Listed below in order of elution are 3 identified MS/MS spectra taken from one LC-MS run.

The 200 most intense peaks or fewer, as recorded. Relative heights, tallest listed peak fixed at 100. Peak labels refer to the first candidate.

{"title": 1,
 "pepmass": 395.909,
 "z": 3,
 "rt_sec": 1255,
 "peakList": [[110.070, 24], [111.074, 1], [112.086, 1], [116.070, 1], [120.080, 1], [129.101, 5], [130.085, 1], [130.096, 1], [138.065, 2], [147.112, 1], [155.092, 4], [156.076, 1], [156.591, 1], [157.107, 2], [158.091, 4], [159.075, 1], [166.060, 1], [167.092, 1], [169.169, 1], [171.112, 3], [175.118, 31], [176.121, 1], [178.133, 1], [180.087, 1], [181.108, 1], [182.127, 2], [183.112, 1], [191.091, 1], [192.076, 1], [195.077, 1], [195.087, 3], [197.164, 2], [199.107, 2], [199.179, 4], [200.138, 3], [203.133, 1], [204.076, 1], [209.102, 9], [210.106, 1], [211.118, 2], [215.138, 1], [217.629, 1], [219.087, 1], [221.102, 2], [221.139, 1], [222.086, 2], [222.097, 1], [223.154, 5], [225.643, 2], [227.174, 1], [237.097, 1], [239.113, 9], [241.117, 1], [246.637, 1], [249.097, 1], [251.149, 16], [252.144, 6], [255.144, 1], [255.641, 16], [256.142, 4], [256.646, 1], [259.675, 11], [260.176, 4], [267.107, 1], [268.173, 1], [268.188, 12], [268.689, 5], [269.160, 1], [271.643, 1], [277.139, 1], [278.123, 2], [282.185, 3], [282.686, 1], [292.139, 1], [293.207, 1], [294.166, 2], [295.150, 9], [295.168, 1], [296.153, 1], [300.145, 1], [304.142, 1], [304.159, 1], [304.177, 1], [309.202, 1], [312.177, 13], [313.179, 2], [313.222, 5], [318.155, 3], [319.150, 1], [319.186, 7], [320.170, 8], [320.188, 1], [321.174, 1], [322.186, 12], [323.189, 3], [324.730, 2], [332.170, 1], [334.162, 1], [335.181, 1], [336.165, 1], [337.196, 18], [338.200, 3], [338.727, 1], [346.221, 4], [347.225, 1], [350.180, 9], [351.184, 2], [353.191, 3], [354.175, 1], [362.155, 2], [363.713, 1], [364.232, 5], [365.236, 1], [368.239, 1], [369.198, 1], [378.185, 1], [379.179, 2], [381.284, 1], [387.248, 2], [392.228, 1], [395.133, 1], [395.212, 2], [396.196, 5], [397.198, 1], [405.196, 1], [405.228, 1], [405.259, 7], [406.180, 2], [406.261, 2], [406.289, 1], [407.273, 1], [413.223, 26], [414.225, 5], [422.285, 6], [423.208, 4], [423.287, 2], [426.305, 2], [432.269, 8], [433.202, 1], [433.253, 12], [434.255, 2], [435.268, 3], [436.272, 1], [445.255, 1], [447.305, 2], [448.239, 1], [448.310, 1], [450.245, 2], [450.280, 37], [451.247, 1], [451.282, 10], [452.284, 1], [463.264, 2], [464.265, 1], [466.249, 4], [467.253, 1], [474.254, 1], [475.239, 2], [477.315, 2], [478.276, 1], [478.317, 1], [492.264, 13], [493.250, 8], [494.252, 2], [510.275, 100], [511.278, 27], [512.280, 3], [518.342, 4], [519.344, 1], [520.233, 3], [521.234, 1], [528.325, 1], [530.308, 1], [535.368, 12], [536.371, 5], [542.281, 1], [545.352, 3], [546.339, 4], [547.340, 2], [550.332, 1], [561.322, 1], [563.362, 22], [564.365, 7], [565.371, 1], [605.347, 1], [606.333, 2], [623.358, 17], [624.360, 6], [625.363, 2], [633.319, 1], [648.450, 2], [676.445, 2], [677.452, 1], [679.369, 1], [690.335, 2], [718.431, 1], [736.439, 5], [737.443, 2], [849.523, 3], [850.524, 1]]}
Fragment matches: 110.070 -> imm H | 111.074 -> imm H isotope | 112.086 -> imm R-NH3 | 156.591 -> y2++ | 157.107 -> y1-H2O | 158.091 -> y1-NH3 | 171.112 -> internal PT-CO | 175.118 -> y1 | 176.121 -> y1 isotope | 181.108 -> internal AH-CO | 182.127 -> b2-H2O | 183.112 -> b2-NH3 | 199.107 -> internal PT | 199.179 -> internal LI-CO | 200.138 -> b2 | 209.102 -> internal AH | 210.106 -> internal AH isotope | 211.118 -> internal TH-CO | 221.102 -> internal TH-H2O | 223.154 -> internal HL-CO | 225.643 -> b4++ | 227.174 -> internal LI | 239.113 -> internal TH | 246.637 -> y4-H2O++ | 251.149 -> internal HL | 255.641 -> y4++ | 256.142 -> y4++ isotope | 256.646 -> y4++ 2nd isotope | 282.185 -> b5++ | 282.686 -> b5++ isotope | 294.166 -> y2-H2O | 295.150 -> y2-NH3 | 295.168 -> y2-H2O isotope | 296.153 -> y2-NH3 isotope | 309.202 -> a3 | 312.177 -> y2 | 313.179 -> y2 isotope | 318.155 -> internal PTH-H2O | 319.186 -> b3-H2O | 320.170 -> b3-NH3 | 320.188 -> b3-H2O isotope | 321.174 -> b3-NH3 isotope | 322.186 -> internal AHL | 323.189 -> internal AHL isotope | 336.165 -> internal PTH | 337.196 -> b3 | 338.200 -> b3 isotope | 338.727 -> b6++ | 364.232 -> internal HLI | 365.236 -> internal HLI isotope | 395.212 -> y3-H2O | 413.223 -> y3 | 414.225 -> y3 isotope | 422.285 -> a4 | 423.287 -> a4 isotope | 432.269 -> b4-H2O | 433.253 -> b4-NH3 | 434.255 -> b4-NH3 isotope | 435.268 -> internal AHLI | 436.272 -> internal AHLI isotope | 450.280 -> b4 | 451.282 -> b4 isotope | 452.284 -> b4 2nd isotope | 477.315 -> internal HLIL | 478.317 -> internal HLIL isotope | 492.264 -> y4-H2O | 493.250 -> y4-NH3 | 494.252 -> y4-NH3 isotope | 510.275 -> y4 | 511.278 -> y4 isotope | 512.280 -> y4 2nd isotope | 535.368 -> a5 | 536.371 -> a5 isotope | 545.352 -> b5-H2O | 546.339 -> b5-NH3 | 547.340 -> b5-NH3 isotope | 563.362 -> b5 | 564.365 -> b5 isotope | 565.371 -> b5 2nd isotope | 605.347 -> y5-H2O | 606.333 -> y5-NH3 | 623.358 -> y5 | 624.360 -> y5 isotope | 625.363 -> y5 2nd isotope | 648.450 -> a6 | 676.445 -> b6 | 677.452 -> b6 isotope | 718.431 -> y6-H2O | 736.439 -> y6 | 737.443 -> y6 isotope | 849.523 -> y7 | 850.524 -> y7 isotope
First choice: KAHLILPTHR
Estimated confidence: 99%
Close rivals: none
Mods: none
Chemical formula: C54H92N18O12
Intensity explained: 75%
Source protein: Adenylosuccinate synthetase (purA, A5FHR3)
Protein positions: 102-111
Order taken from the database: K1-A2

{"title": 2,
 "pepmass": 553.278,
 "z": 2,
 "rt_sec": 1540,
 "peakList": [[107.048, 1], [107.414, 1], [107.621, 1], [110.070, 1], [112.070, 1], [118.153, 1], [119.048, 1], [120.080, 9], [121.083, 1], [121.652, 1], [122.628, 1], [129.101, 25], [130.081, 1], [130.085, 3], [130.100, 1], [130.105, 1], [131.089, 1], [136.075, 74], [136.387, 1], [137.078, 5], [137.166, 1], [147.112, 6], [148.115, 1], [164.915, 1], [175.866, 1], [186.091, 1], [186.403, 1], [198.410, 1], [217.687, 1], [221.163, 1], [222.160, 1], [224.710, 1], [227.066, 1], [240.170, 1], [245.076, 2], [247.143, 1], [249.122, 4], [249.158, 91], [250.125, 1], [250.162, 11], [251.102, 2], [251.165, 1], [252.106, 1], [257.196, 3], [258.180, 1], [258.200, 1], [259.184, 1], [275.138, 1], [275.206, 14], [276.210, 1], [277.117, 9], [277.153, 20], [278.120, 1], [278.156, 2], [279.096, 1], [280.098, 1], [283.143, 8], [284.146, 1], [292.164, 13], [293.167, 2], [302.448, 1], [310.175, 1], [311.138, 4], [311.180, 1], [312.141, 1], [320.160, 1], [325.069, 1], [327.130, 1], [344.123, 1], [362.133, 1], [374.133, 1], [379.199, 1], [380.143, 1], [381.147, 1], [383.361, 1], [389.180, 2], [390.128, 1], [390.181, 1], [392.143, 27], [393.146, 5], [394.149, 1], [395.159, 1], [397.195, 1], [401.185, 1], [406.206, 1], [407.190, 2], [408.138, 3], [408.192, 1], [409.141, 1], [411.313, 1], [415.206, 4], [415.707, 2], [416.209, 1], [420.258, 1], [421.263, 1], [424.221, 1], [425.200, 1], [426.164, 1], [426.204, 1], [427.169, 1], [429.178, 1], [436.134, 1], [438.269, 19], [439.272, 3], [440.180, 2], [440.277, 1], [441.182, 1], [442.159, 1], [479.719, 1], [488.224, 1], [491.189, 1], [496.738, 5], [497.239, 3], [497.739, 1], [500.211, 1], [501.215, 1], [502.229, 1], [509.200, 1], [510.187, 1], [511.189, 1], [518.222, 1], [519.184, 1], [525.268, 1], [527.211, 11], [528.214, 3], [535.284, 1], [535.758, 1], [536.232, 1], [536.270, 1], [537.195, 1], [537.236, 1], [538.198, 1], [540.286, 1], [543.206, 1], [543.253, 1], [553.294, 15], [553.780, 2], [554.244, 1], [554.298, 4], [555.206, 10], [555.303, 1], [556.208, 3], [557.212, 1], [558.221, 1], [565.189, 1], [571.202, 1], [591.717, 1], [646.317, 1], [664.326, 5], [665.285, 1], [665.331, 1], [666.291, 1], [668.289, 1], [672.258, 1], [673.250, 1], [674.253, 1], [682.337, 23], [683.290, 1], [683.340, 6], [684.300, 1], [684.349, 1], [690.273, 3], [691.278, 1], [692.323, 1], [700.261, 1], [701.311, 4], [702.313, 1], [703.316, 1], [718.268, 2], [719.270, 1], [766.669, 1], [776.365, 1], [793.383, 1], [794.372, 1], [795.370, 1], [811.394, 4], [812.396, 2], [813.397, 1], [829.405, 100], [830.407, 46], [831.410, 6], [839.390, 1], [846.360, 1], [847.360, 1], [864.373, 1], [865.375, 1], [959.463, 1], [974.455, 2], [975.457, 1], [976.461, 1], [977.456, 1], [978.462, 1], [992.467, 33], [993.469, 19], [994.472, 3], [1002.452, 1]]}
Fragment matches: 120.080 -> imm F | 121.083 -> imm F isotope | 129.101 -> y1-H2O | 130.085 -> y1-NH3 | 131.089 -> y1-NH3 isotope | 136.075 -> imm Y | 137.078 -> imm Y isotope | 147.112 -> y1 | 148.115 -> y1 isotope | 227.066 -> internal ED-H2O | 245.076 -> internal ED | 249.122 -> internal FE-CO | 249.158 -> a2 | 250.125 -> internal FE-CO isotope | 250.162 -> a2 isotope | 251.102 -> internal DY-CO | 251.165 -> a2 2nd isotope | 252.106 -> internal DY-CO isotope | 257.196 -> y2-H2O | 258.180 -> y2-NH3 | 258.200 -> y2-H2O isotope | 259.184 -> y2-NH3 isotope | 275.206 -> y2 | 276.210 -> y2 isotope | 277.117 -> internal FE | 277.153 -> b2 | 278.120 -> internal FE isotope | 278.156 -> b2 isotope | 279.096 -> internal DY | 280.098 -> internal DY isotope | 283.143 -> internal YF-CO | 284.146 -> internal YF-CO isotope | 292.164 -> internal YK | 293.167 -> internal YK isotope | 311.138 -> internal YF | 312.141 -> internal YF isotope | 374.133 -> internal FED-H2O | 390.128 -> internal EDY-H2O | 392.143 -> internal FED | 393.146 -> internal FED isotope | 394.149 -> internal FED 2nd isotope | 406.206 -> b3-H2O | 407.190 -> internal DYK | 408.138 -> internal EDY | 408.192 -> internal DYK isotope | 409.141 -> internal EDY isotope | 415.206 -> y6++ | 415.707 -> y6++ isotope | 416.209 -> y6++ 2nd isotope | 420.258 -> y3-H2O | 421.263 -> y3-H2O isotope | 424.221 -> b3 | 438.269 -> y3 | 439.272 -> y3 isotope | 440.180 -> internal YFE | 440.277 -> y3 2nd isotope | 441.182 -> internal YFE isotope | 488.224 -> y7-NH3++ | 496.738 -> y7++ | 497.239 -> y7++ isotope | 497.739 -> y7++ 2nd isotope | 535.284 -> y4-H2O | 536.232 -> internal EDYK | 536.270 -> y4-NH3 | 537.236 -> internal EDYK isotope | 555.206 -> internal YFED | 556.208 -> internal YFED isotope | 557.212 -> internal YFED 2nd isotope | 664.326 -> y5-H2O | 665.331 -> y5-H2O isotope | 668.289 -> b5 | 682.337 -> y5 | 683.340 -> y5 isotope | 684.349 -> y5 2nd isotope | 811.394 -> y6-H2O | 812.396 -> y6-H2O isotope | 813.397 -> y6-H2O 2nd isotope | 829.405 -> y6 | 830.407 -> y6 isotope | 831.410 -> y6 2nd isotope | 974.455 -> y7-H2O | 975.457 -> y7-H2O isotope | 976.461 -> y7-H2O 2nd isotope | 992.467 -> y7 | 993.469 -> y7 isotope | 994.472 -> y7 2nd isotope
First choice: LYFEDYKK
Estimated confidence: 99%
Close rivals: none
Mods: none
Chemical formula: C54H76N10O15
Intensity explained: 89%
Source protein: UDP-N-acetylglucosamine--N-acetylmuramyl-(pentapeptide) pyrophosphoryl-undecaprenol N-acetylglucosamine transferase (murG, A5FIY3)
Protein positions: 231-238
Order taken from the database: E4-D5

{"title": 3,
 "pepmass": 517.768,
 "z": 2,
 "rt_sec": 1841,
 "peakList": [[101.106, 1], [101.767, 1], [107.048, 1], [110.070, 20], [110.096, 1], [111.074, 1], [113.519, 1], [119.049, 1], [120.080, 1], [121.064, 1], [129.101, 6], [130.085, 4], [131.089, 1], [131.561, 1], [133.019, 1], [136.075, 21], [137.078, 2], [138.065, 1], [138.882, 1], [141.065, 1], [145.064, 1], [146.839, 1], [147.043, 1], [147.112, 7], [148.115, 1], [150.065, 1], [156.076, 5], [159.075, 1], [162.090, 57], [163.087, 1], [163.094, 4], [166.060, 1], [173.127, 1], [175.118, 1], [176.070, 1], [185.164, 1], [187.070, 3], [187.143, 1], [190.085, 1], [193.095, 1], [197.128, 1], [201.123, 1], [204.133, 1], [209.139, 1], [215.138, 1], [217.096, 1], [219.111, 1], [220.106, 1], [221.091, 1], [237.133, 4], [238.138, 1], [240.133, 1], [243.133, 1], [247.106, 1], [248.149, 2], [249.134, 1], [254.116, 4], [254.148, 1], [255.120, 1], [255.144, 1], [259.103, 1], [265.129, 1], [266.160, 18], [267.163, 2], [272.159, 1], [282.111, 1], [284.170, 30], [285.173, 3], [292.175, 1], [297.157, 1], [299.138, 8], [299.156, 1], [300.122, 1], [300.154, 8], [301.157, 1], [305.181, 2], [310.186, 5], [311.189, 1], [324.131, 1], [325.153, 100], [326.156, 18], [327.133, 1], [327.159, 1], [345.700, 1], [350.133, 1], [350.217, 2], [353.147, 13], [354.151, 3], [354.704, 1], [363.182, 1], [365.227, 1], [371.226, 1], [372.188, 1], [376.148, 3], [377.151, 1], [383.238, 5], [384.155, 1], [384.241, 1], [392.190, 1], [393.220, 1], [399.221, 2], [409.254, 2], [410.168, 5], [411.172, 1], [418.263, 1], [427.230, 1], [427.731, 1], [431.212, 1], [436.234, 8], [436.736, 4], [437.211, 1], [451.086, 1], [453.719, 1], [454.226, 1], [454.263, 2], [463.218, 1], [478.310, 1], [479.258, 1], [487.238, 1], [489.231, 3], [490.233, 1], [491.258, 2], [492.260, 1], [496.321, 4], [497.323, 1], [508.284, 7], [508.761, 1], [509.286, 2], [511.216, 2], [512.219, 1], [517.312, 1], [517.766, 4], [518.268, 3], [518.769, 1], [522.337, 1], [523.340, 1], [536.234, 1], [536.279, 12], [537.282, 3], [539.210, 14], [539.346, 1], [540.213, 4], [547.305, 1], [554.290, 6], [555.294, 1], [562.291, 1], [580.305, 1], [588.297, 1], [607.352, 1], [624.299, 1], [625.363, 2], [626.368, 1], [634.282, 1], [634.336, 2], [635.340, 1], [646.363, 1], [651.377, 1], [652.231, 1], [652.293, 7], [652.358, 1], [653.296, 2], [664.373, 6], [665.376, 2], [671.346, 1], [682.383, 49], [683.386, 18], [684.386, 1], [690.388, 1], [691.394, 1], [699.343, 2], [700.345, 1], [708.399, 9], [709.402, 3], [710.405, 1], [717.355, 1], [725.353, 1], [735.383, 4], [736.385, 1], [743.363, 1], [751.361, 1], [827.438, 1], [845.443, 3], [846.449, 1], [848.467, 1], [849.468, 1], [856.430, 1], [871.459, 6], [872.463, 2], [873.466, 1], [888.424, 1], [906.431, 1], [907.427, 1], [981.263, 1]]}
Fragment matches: 101.106 -> imm K | 129.101 -> y1-H2O | 130.085 -> y1-NH3 | 131.089 -> y1-NH3 isotope | 147.112 -> y1 | 148.115 -> y1 isotope | 159.075 -> a2 | 187.070 -> b2 | 204.133 -> y2 | 272.159 -> a3 | 300.154 -> b3 | 301.157 -> b3 isotope | 305.181 -> y3 | 418.263 -> y4 | 508.761 -> precursor-H2O++ | 517.766 -> precursor++ | 518.268 -> precursor++ isotope | 518.769 -> precursor++ 2nd isotope | 547.305 -> y5 | 634.336 -> y6 | 635.340 -> y6 isotope | 735.383 -> y7 | 736.385 -> y7 isotope | 848.467 -> y8 | 849.468 -> y8 isotope | 888.424 -> b9
First choice: ADLTSELTGK
Estimated confidence: 90%
Close rivals: none
Mods: none
Chemical formula: C43H75N11O18
Intensity explained: 8%
Source protein: Uncharacterized protein (Fjoh_4600, A5FB20)
Protein positions: 163-172
Order taken from the database: A1-D2

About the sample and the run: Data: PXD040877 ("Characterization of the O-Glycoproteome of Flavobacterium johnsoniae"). The origin of the sample is Flavobacterium johnsoniae UW101. Experimental condition: strain: UW101; material: soluble fraction; extract: SDS-PAGE gel bands, trypsin digest. The enzyme used for digestion was trypsin. The experiment used Orbitrap Fusion Lumos as its mass spectrometer.